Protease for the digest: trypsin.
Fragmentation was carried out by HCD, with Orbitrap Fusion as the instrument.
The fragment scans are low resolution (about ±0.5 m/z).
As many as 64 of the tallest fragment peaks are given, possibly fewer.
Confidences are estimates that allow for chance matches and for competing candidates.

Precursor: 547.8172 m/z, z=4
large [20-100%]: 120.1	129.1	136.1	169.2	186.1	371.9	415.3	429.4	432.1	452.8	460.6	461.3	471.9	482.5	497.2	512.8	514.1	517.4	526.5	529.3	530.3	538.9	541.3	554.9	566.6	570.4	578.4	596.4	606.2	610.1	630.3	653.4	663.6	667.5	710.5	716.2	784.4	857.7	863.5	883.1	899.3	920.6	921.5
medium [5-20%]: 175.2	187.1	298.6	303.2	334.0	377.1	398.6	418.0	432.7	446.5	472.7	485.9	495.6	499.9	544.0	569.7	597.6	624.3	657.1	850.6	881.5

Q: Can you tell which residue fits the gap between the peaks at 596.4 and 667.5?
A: Measured gap 71.1 versus residue mass 71.0: a match to alanine (A).

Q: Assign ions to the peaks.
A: 175.2 y1; 497.2 y4; 596.4 y5; 667.5 y6; 863.5 y8; 920.6 y9; 517.4 y10(2+); 610.1 y12(2+); 710.5 b7; 857.7 b8; 429.4 b8(2+); 485.9 b9(2+); 663.6 b13(2+); 578.4 b11(2+) or y5-18; 120.1 immonium F

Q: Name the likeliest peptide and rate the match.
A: TGKRPAVFLANLGPVAVHNAR, 99%

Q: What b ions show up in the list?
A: b7, b8, b9 and b13.

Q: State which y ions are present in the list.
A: y1, y4, y5, y6, y8, y9, y10 and y12.

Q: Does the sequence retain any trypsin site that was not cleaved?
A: Missed cleavages: 1; C-terminal to K3.